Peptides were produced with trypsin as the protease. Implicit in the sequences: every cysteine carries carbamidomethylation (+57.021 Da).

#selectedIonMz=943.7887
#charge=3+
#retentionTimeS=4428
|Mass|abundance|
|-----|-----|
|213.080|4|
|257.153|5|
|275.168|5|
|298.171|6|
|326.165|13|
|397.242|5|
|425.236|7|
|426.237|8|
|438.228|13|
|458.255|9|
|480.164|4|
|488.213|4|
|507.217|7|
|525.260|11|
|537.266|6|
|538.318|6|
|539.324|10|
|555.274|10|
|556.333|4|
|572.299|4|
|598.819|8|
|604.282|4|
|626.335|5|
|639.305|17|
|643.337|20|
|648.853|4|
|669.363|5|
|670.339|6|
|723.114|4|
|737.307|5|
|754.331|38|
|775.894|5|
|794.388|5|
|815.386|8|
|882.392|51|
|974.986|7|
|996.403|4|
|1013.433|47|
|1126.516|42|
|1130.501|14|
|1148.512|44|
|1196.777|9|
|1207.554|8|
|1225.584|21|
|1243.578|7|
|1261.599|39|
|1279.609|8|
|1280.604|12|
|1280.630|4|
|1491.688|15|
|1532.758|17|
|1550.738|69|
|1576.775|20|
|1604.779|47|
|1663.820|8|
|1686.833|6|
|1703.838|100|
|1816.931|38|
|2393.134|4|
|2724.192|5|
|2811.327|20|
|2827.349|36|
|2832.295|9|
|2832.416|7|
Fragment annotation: 275.168 [y2] | 298.171 [b3-H2O] | 425.236 [internal PDIV] | 438.228 [y3] | 458.255 [b5] | 488.213 [internal LMQD] | 507.217 [y8++] | 525.260 [y4] | 538.318 [internal PDIVL] | 555.274 [b6-NH3] | 572.299 [b6] | 604.282 [y10-H2O++] | 639.305 [y5] | 643.337 [b7] | 669.363 [internal PDIVLM] | 737.307 [y6-NH3] | 754.331 [y6] | 815.386 [b9] | 882.392 [y7] | 996.403 [y8-NH3] | 1013.433 [y8] | 1126.516 [y9] | 1148.512 [b12-H2O] | 1207.554 [y10-H2O] | 1225.584 [y10] | 1261.599 [b13-H2O] | 1279.609 [b13] | 1491.688 [b15] | 1532.758 [y13-H2O] | 1550.738 [y13] | 1576.775 [a16] | 1604.779 [b16] | 1663.820 [y14] | 1686.833 [b17-NH3] | 1703.838 [b17] | 1816.931 [b18]
Possible peptides:
* LTTAANAGDYSTLPDIVLMQDNSYQK (0.99)
Formula: C122H193N31O44S | Calculated mass: 2828.3538 Da | Precursor mass error: -3.4 ppm | Bonds covered: 16 of 25 | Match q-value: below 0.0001